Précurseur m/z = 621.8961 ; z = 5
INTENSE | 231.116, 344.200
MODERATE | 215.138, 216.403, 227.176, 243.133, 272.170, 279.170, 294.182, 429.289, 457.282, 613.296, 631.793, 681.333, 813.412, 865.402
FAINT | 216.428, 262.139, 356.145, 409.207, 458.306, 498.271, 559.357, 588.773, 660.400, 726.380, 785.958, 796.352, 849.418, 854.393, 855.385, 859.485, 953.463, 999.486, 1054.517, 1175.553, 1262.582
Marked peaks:
- b2+, 243.133
- a2+, 215.138
- y10++, 631.793
- y11++, 681.333
- y2+, 262.139
- y10+, 1262.582
- y21+++, 855.385
- y9+, 1175.553
- y13++, 796.352
- y3+, 409.207
Interpretation: IETPTLEHFEVFADDVSSEHYHLFDK
Assignment confidence: 0.90
Close rivals: none close
Modified residues: none
Mass error: +1.2 ppm
Bond coverage: 8 of 25
Organism: Streptococcus mutans
Looks chimeric with: AFKPEEYWSIDGFFK/3 at m/z 621.97, with y2+ 294.182, y4+ 498.271, y5+ 613.296, y6+ 726.380, y7+ 813.412, b7+ 865.402, y8+ 999.486

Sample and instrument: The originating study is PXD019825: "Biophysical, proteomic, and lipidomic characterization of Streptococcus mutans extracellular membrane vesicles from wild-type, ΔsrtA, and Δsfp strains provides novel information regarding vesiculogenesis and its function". The sample was prepared from Streptococcus mutans serotype C. Recorded for this sample: material: cytoplasmic membrane; medium: Terleckyj defined medium; genotype: srtA deletion. Peptides were generated by digestion with trypsin. Recorded on Q Exactive HF.